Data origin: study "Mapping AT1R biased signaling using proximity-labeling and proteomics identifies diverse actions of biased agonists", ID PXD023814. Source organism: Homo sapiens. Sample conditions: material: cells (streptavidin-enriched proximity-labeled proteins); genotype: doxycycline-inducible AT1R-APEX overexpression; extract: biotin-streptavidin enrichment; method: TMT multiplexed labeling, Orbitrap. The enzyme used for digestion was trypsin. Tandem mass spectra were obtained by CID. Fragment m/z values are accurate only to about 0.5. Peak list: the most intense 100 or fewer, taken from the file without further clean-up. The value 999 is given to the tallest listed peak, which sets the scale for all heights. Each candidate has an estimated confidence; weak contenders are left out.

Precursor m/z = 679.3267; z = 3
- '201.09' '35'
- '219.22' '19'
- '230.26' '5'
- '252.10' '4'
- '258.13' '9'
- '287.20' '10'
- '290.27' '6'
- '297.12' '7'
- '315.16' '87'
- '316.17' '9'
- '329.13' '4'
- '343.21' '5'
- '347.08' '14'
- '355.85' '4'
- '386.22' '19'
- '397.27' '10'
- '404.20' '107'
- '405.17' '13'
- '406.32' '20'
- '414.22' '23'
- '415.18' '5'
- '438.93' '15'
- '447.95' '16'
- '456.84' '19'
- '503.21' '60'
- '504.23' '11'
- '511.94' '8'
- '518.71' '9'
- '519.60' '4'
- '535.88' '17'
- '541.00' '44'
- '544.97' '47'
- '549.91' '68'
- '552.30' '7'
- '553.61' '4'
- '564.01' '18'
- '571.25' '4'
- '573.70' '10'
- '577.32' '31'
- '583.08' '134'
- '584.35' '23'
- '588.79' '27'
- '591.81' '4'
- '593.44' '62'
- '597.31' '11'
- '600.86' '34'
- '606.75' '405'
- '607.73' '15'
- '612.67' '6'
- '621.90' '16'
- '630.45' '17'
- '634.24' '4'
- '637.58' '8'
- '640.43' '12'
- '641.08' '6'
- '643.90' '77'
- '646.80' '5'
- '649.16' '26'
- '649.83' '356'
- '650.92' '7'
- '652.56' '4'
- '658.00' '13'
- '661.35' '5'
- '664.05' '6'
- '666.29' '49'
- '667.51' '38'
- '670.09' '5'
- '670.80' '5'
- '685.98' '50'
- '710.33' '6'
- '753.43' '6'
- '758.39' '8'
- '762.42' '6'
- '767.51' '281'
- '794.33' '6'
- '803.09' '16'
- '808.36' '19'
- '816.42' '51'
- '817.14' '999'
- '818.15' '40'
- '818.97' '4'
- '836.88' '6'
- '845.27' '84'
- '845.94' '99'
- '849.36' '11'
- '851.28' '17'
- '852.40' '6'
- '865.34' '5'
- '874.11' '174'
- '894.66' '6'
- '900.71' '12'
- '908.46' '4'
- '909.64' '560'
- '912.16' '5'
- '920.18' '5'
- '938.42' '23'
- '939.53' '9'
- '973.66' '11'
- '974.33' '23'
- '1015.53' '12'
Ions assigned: 404.20 = y5; 503.21 = y6 +V; 666.29 = y7 +Y; 938.42 = y10 +SGQ; 549.91 = b8 2+; 593.44 = b9 2+ +S; 685.98 = b11 2+ +GQ; 767.51 = b12 2+ +Y; 817.14 = b13 2+ +V; 845.27 = b14 2+ +G; 874.11 = b15 2+ +G; 909.64 = b16 2+ +A; 201.09 = y2-H2O; 584.35 = b9-H2O 2+; 405.17 = y5 isotope; 504.23 = y6 isotope; 939.53 = y10 isotope
Likeliest peptide: [+229.1629]-NAHSATTWSGQYVGGAEA
Assignment confidence: 99%
PTMs: a TMT 6/10/11-plex tag on the N-terminus; Matched intensity: 55%; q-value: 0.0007; Protein match: Streptavidin (P22629); Location: 109-126; Protein's organism: Streptomyces avidinii; Measured neutral mass: 2034.958 Da; Specificity: one end was not made by the enzyme; Residues the ladder does not order: N1-W8, G10-Q11, E17-A18